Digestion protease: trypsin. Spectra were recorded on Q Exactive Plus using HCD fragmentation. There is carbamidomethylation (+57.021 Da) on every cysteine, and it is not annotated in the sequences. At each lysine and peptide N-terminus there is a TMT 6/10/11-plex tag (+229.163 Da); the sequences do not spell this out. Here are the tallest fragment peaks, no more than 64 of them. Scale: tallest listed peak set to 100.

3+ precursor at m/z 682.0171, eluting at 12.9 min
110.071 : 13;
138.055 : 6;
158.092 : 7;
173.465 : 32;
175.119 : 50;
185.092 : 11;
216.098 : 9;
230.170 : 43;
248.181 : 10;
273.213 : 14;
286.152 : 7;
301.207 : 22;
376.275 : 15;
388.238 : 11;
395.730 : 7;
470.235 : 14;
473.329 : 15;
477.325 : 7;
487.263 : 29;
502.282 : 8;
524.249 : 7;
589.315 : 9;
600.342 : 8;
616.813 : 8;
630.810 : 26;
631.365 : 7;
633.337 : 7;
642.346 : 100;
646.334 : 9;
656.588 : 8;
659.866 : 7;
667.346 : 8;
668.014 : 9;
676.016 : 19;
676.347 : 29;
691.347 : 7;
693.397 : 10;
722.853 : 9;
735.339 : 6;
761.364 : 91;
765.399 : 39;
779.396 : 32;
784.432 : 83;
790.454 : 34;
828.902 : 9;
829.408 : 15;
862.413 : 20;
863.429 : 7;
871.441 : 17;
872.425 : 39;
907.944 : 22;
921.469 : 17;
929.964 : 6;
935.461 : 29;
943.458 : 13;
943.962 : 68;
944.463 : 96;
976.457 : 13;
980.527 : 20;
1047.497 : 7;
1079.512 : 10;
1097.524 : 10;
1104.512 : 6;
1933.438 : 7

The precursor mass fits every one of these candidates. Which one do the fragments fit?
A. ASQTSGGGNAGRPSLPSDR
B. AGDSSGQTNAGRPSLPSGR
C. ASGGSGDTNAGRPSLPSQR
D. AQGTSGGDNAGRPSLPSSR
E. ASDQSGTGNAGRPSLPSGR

C, peptide ASGGSGDTNAGRPSLPSQR.

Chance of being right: 0.99
Annotation:
m/z 175.119: y1
m/z 487.263: y4
m/z 600.342: y5
m/z 784.432: y7
m/z 642.346: y12++
m/z 828.902: y17++
m/z 872.425: y18++
m/z 301.207: b1
m/z 388.238: b2
m/z 502.282: b4
m/z 589.315: b5
m/z 646.334: b6
m/z 761.364: b7
m/z 862.413: b8
m/z 976.457: b9
m/z 1047.497: b10
m/z 1104.512: b11
m/z 630.810: b12++
m/z 722.853: b14++
m/z 779.396: b15++
m/z 871.441: b17++
m/z 935.461: b18++
m/z 158.092: y1-NH3
m/z 286.152: y2-NH3
m/z 470.235: y4-NH3
m/z 980.527: y9-NH3
m/z 633.337: y12-H2O++
m/z 691.347: y13-NH3++
m/z 273.213: a1
m/z 676.016: parent-H2O+++
m/z 676.347: parent-NH3+++
m/z 185.092: internal PS
m/z 216.098: internal TN
m/z 230.170: whole tag
m/z 829.408: y17++ iso1